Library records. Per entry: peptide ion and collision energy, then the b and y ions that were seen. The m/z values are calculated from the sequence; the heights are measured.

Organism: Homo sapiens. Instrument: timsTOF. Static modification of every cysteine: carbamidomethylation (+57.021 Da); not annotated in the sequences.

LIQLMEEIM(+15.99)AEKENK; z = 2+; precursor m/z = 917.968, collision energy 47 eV
227.175 50 b2
261.156 69 y2
355.234 100 b3
390.198 83 y3
468.318 93 b4
599.359 29 b5
647.336 49 y5
718.373 30 y6
728.401 48 b6
857.444 48 b7
865.408 12 y7
970.528 51 b8
978.492 76 y8
1107.535 44 y9
1188.600 58 b10
1236.578 13 y10
1367.618 34 y11

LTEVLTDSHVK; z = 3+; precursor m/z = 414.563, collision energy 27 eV
344.182 62 b3
383.240 45 y3
400.219 42 y7(2+)
470.272 71 y4
585.299 6 y5
686.347 100 y6
799.431 37 y7
898.499 29 y8
996.500 58 b9

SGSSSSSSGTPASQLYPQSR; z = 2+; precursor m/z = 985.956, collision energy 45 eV
487.262 99 y4
650.326 64 y5
825.322 61 b10
993.412 100 b12
1049.537 67 y9